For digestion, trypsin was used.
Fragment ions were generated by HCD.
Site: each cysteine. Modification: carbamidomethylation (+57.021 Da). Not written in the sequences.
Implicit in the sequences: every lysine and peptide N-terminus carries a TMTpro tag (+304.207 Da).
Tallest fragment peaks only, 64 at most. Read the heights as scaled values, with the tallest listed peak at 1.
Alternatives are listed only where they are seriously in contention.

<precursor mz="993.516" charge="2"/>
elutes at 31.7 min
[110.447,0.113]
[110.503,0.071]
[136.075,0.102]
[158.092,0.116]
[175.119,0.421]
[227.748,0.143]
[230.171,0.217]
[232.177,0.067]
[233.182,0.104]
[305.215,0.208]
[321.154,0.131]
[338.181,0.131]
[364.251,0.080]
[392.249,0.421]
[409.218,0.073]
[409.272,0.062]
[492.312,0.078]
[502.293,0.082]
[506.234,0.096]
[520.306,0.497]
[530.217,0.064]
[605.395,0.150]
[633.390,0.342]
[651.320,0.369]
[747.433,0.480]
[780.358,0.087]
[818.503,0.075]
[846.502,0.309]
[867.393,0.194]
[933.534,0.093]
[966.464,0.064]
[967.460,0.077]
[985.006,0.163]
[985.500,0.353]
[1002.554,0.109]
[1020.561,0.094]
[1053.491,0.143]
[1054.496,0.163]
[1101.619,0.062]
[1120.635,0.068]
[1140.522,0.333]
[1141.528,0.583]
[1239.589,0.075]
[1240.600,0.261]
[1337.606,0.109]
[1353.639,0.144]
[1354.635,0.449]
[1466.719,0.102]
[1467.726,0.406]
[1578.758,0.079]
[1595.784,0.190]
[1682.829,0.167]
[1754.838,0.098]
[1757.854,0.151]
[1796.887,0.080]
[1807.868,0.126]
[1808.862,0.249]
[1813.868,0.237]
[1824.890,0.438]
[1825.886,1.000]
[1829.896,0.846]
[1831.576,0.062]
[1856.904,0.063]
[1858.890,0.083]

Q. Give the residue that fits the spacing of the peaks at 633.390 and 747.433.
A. Gap: 114.043 | Match: asparagine (N) | Residue mass: 114.043

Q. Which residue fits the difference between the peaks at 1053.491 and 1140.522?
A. The difference is 87.031, which corresponds to serine (S), residue mass 87.032.

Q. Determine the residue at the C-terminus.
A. Residue: arginine (R).

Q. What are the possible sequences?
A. SQLNVSSVSEQNAYR
Chance of being right: 99%
Close rivals: none close

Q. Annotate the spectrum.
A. imm(Y) 136.075; y1-NH3 158.092; y1 175.119; whole tag 305.215; y2-NH3 321.154; y2 338.181; a1 364.251; b1 392.249; y3 409.218; a2 492.312; b2-H2O 502.293; y4-NH3 506.234; b2 520.306; a3 605.395; b3 633.390; y5 651.320; b4 747.433; y6 780.358; a5 818.503; b5 846.502; y7 867.393; b6 933.534; y8 966.464; y8 isotope 967.460; p-NH3^2+ 985.006; p-NH3^2+ isotope 985.500; b7-H2O 1002.554; b7 1020.561; y9 1053.491; y9 isotope 1054.496; b8-H2O 1101.619; y10 1140.522; y11 1239.589; y12 1353.639; y13 1466.719

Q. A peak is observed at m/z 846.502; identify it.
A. That peak, m/z 846.502, is b5: the first 5 residues (SQLNV), charge 1+.

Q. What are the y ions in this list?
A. y1, y2, y3, y5, y6, y7, y8, y9, y10, y11, y12 and y13.